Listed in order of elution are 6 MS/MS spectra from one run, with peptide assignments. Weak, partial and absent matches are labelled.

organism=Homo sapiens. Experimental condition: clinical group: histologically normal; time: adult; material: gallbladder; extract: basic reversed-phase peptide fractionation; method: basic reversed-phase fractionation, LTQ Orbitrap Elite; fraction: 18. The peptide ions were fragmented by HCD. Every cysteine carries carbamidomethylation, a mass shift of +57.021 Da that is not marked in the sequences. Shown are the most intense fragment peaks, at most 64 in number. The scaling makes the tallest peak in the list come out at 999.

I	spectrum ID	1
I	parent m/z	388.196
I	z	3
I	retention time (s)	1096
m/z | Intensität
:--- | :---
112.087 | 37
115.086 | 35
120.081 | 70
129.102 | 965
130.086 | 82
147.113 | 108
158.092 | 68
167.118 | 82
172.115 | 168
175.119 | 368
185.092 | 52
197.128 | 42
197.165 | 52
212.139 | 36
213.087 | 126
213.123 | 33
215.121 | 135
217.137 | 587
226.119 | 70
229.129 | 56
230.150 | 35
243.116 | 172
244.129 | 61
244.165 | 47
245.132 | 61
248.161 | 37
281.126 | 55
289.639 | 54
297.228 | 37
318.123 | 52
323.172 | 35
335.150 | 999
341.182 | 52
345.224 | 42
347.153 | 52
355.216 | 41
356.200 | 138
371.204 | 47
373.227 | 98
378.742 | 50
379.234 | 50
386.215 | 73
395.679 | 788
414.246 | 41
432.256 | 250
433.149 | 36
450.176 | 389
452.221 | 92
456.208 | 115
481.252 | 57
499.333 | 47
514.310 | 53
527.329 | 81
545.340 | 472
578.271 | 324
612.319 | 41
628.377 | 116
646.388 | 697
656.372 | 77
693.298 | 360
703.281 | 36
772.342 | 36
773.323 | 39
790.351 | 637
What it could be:
#1 KMLPDKDCR: 99%
Formula: C47H83N15O15S2; Intensity explained: 57%; Source protein: Cofilin-1 (CFL1, P23528); Position in protein: 73-81; Organism: Homo sapiens
Annotated peaks: 112.087 = immonium R-NH3 | 158.092 = y1-NH3 | 175.119 = y1 | 185.092 = PD-CO internal | 213.087 = PD internal | 217.137 = ML-CO internal | 243.116 = b2-NH3 | 244.129 = DK internal | 245.132 = ML internal | 281.126 = y4-NH3^2+ | 289.639 = y4^2+ | 318.123 = y2-NH3 | 335.150 = y2 | 341.182 = PDK internal | 347.153 = y5^2+ | 355.216 = b3-H2O | 356.200 = b3-NH3 | 373.227 = b3 | 395.679 = y6^2+ | 433.149 = y3-NH3 | 450.176 = y3 | 452.221 = y7^2+ | 456.208 = PDKD internal | 578.271 = y4 | 693.298 = y5 | 772.342 = y6-H2O | 773.323 = y6-NH3 | 790.351 = y6

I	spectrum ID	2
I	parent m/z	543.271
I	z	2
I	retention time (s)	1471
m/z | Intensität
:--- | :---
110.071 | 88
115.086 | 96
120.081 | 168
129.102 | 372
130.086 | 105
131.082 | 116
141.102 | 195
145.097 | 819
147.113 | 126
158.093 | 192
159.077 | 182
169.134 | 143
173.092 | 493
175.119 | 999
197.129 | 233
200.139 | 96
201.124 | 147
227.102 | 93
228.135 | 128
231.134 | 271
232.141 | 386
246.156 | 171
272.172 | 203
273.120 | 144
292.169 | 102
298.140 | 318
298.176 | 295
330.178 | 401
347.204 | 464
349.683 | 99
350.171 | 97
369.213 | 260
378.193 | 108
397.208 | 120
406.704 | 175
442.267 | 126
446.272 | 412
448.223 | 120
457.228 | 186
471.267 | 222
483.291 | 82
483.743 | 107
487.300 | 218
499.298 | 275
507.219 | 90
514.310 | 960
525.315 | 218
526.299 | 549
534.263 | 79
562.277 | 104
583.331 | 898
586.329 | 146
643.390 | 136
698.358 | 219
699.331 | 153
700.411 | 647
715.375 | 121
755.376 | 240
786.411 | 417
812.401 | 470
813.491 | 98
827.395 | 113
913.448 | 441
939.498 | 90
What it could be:
#1 TATGGN[Deamidated]HVTAR: 99%
Formula: C43H72N16O17; Intensity explained: 47%; Source protein: Filamin-C (FLNC, Q14315); Position in protein: 1281-1291; Organism: Homo sapiens
Annotated peaks: 110.071 = immonium H | 131.082 = TG-CO internal | 145.097 = a2 | 158.093 = y1-NH3 | 159.077 = TG internal | 173.092 = b2 | 175.119 = y1 | 201.124 = VT internal | 246.156 = y2 | 292.169 = y5^2+ | 330.178 = y3-NH3 | 347.204 = y3 | 349.683 = y6^2+ | 378.193 = y7^2+ | 406.704 = y8^2+ | 446.272 = y4 | 448.223 = y9-H2O^2+ | 457.228 = y9^2+ | 483.743 = y10-H2O^2+ | 534.263 = precursor-H2O^2+ | 583.331 = y5 | 698.358 = y6 | 755.376 = y7 | 812.401 = y8 | 913.448 = y9

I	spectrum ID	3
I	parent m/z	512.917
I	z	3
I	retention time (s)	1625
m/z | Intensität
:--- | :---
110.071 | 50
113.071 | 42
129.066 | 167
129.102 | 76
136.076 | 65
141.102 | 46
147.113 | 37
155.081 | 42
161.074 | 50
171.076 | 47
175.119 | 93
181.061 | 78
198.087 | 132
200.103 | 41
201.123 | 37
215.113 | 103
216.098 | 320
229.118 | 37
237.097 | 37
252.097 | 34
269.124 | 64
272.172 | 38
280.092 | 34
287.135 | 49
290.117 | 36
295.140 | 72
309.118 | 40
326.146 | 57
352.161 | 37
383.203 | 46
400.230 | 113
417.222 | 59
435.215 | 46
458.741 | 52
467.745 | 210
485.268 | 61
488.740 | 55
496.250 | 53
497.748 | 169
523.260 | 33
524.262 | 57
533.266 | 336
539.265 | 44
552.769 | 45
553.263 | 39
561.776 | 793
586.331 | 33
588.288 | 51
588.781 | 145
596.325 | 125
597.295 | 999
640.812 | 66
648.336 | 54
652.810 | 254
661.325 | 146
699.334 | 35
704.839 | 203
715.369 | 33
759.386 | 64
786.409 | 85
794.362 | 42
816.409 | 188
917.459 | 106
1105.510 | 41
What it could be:
#1 GASQAGMTGYGRPRQ: 99%
Formula: C62H101N23O21S; Intensity explained: 73%; Source protein: Transgelin (TAGLN, Q01995); Position in protein: 184-198; Organism: Homo sapiens
Annotated peaks: 129.066 = b2 | 136.076 = immonium Y | 198.087 = b3-H2O | 200.103 = QA internal | 216.098 = b3 | 269.124 = ASQ-H2O internal | 287.135 = ASQ internal | 290.117 = GMT internal | 326.146 = b4-H2O | 383.203 = y3-NH3 | 400.230 = y3 | 417.222 = y7^2+ | 458.741 = y8-H2O^2+ | 467.745 = y8^2+ | 524.262 = y9-H2O^2+ | 533.266 = y9^2+ | 552.769 = y10-H2O^2+ | 553.263 = y10-NH3^2+ | 561.776 = y10^2+ | 588.288 = y11-H2O^2+ | 588.781 = y11-NH3^2+ | 596.325 = y5-NH3 | 597.295 = y11^2+ | 652.810 = y12-NH3^2+ | 661.325 = y12^2+ | 704.839 = y13^2+ | 759.386 = y6-NH3 | 816.409 = y7-NH3 | 917.459 = y8-NH3 | 1105.510 = y10-NH3

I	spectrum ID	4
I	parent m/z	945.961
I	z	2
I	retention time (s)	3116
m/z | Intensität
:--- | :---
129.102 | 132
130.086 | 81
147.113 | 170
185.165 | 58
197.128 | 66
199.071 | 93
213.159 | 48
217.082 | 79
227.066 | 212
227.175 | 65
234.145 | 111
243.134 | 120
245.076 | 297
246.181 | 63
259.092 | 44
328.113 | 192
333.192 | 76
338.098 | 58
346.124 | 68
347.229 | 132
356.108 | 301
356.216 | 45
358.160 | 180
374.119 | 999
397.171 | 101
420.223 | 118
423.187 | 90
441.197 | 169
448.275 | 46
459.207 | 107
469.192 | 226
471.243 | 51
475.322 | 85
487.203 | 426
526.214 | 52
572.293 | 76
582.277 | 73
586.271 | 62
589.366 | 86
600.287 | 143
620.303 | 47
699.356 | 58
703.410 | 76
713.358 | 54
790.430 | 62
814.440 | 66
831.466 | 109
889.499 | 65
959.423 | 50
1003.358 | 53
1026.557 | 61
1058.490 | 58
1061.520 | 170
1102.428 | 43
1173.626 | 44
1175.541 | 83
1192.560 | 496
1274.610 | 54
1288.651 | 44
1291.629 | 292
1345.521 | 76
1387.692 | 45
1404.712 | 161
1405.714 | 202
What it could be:
#1 EDEILVMDDQNNKLSK: 99%
Formula: C78H131N21O31S; Intensity explained: 77%; Source protein: Myosin-11 (MYH11, P35749); Position in protein: 984-999; Organism: Homo sapiens
Annotated peaks: 129.102 = y1-H2O | 130.086 = y1-NH3 | 147.113 = y1 | 185.165 = LV-CO internal | 213.159 = LV internal | 217.082 = a2 | 227.066 = b2-H2O | 227.175 = IL internal | 234.145 = y2 | 243.134 = EI internal | 245.076 = b2 | 346.124 = a3 | 347.229 = y3 | 356.108 = b3-H2O | 356.216 = EIL internal | 358.160 = DEI internal | 374.119 = b3 | 459.207 = a4 | 469.192 = b4-H2O | 471.243 = DEIL internal | 475.322 = y4 | 487.203 = b4 | 572.293 = a5 | 582.277 = b5-H2O | 589.366 = y5 | 600.287 = b5 | 699.356 = b6 | 703.410 = y6 | 814.440 = y7-NH3 | 831.466 = y7 | 1061.520 = y9 | 1175.541 = y10-NH3 | 1192.560 = y10 | 1274.610 = y11-NH3 | 1291.629 = y11 | 1387.692 = y12-NH3 | 1404.712 = y12 | 1405.714 = y12 M+1

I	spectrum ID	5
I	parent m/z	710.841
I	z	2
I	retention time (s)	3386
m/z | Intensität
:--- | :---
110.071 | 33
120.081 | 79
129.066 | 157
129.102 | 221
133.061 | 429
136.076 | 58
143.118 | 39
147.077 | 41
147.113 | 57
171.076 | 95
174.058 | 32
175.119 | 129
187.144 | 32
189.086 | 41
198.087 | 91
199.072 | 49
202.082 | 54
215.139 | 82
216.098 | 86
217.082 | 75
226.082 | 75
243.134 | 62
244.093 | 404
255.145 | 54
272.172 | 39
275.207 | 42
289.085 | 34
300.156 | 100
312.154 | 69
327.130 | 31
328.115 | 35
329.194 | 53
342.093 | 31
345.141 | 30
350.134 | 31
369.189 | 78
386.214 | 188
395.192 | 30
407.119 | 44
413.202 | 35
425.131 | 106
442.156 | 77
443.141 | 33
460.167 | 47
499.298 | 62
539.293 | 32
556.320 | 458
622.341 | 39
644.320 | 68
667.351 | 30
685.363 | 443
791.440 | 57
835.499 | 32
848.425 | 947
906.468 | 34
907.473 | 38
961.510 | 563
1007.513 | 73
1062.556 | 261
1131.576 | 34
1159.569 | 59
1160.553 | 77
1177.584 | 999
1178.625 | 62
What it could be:
#1 NQ[Deamidated]DTIYEGIGGPR: 65%
#2 N[Deamidated]QDTIYEGIGGPR: 35%
Source protein: Collagen alpha-1(V) chain (COL5A1, P20908); Position in protein: 437-449; Organism: Homo sapiens
Annotated peaks under the best match: 136.076 = immonium Y | 175.119 = y1 | 187.144 = TI-CO internal | 189.086 = DT-CO internal | 199.072 = DT-H2O internal | 215.139 = TI internal | 216.098 = a2 | 217.082 = DT internal | 226.082 = b2-H2O | 244.093 = b2 | 255.145 = y2-NH3 | 272.172 = y2 | 300.156 = EGI internal | 329.194 = y3 | 342.093 = b3-NH3 | 350.134 = YEG internal | 369.189 = y4-NH3 | 386.214 = y4 | 442.156 = b4-H2O | 443.141 = b4-NH3 | 460.167 = b4 | 499.298 = y5 | 539.293 = y6-NH3 | 556.320 = y6 | 667.351 = y7-H2O | 685.363 = y7 | 848.425 = y8 | 961.510 = y9 | 1062.556 = y10 | 1159.569 = y11-H2O | 1160.553 = y11-NH3 | 1177.584 = y11

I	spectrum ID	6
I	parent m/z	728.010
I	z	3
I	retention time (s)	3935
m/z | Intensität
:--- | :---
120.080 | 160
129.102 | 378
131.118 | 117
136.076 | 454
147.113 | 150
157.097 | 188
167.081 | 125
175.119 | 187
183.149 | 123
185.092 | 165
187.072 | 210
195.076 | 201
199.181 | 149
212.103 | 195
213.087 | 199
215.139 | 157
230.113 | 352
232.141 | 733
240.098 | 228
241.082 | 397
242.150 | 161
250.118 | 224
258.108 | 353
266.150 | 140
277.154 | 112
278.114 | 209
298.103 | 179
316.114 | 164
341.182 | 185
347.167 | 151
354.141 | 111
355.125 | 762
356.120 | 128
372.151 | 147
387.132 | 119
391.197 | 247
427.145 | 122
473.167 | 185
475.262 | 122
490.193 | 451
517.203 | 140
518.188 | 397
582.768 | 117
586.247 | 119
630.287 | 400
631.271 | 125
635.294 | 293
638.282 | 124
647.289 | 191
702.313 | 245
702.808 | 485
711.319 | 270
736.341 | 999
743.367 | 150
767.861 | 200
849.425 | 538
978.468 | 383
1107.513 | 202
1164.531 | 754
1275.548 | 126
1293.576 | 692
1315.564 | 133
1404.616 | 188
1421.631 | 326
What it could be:
#1 QENYLIQEGEEITCKDGR: 99%
Formula: C90H144N26O35S; Intensity explained: 77%; Source protein: Complement factor H (CFH, P08603); Position in protein: 840-857; Organism: Homo sapiens
Annotated peaks: 136.076 = immonium Y | 175.119 = y1 | 187.072 = EG internal | 215.139 = IT internal | 230.113 = a2 | 232.141 = y2 | 240.098 = b2-H2O | 241.082 = b2-NH3 | 242.150 = IQ internal | 250.118 = NY-CO internal | 258.108 = b2 | 277.154 = YL internal | 278.114 = NY internal | 298.103 = EGE-H2O internal | 316.114 = EGE internal | 347.167 = y3 | 354.141 = b3-H2O | 355.125 = b3-NH3 | 372.151 = b3 | 391.197 = NYL internal | 475.262 = y4 | 517.203 = b4-H2O | 518.188 = b4-NH3 | 582.768 = y10^2+ | 630.287 = b5-H2O | 631.271 = b5-NH3 | 635.294 = y5 | 638.282 = y11-H2O^2+ | 647.289 = y11^2+ | 702.313 = y12-H2O^2+ | 702.808 = y12-NH3^2+ | 711.319 = y12^2+ | 736.341 = y6 | 743.367 = b6-H2O | 767.861 = y13^2+ | 849.425 = y7 | 978.468 = y8 | 1107.513 = y9 | 1164.531 = y10 | 1293.576 = y11 | 1404.616 = y12-NH3 | 1421.631 = y12